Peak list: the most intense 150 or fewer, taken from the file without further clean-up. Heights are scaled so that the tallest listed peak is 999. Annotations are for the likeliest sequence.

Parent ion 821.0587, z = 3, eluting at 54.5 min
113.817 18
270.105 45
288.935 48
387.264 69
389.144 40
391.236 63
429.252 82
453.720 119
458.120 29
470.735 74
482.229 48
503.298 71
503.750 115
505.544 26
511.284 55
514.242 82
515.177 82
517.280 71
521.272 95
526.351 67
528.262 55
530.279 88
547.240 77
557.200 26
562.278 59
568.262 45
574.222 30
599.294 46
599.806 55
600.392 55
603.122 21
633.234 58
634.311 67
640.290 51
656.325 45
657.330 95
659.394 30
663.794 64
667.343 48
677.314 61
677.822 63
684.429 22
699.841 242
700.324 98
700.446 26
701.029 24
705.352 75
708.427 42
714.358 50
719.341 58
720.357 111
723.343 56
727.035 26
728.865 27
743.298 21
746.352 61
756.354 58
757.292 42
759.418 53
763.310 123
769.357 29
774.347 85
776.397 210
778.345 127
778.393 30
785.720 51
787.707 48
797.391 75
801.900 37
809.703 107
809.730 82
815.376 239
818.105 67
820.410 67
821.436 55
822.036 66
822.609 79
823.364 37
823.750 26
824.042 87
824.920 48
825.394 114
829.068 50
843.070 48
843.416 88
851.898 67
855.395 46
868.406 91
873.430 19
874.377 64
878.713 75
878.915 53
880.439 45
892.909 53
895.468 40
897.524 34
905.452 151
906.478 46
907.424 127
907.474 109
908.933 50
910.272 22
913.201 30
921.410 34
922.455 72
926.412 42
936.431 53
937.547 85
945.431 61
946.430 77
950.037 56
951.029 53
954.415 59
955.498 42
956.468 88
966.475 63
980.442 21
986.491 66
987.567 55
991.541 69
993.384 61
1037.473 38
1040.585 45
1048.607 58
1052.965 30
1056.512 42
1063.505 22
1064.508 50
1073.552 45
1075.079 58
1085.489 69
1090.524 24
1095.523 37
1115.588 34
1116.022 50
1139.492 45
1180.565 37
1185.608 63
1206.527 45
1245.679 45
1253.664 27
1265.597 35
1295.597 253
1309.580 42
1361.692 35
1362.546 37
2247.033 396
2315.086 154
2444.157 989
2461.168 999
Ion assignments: 391.24 -> y3; 705.35 -> y6; 776.40 -> y7; 905.45 -> y8; 503.75 -> y9 2+; 1063.51 -> y10; 778.35 -> y14 2+; 851.90 -> y15 2+; 1095.52 -> y19 2+; 2247.03 -> y20; 1180.57 -> y21 2+; 759.42 -> b7; 906.48 -> b8; 599.29 -> b10 2+; 656.33 -> b11 2+; 699.84 -> b12 2+; 878.92 -> b16 2+; 2315.09 -> b21; 769.36 -> y14-H2O 2+; 719.34 -> b13-H2O 2+; 815.38 -> precursor-NH3 3+; 2461.17 -> precursor
Call: TIGMDKIFYQNSGTEANEAMIK, very strong, 99%
PTMs: none
Molecular formula: C106H169N27O36S2
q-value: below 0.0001
Measured neutral mass: 2460.154 Da
Order not shown by the fragments: M4-I7, Y9-Q10, N17-A19, M20-I21

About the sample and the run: Protease used: trypsin.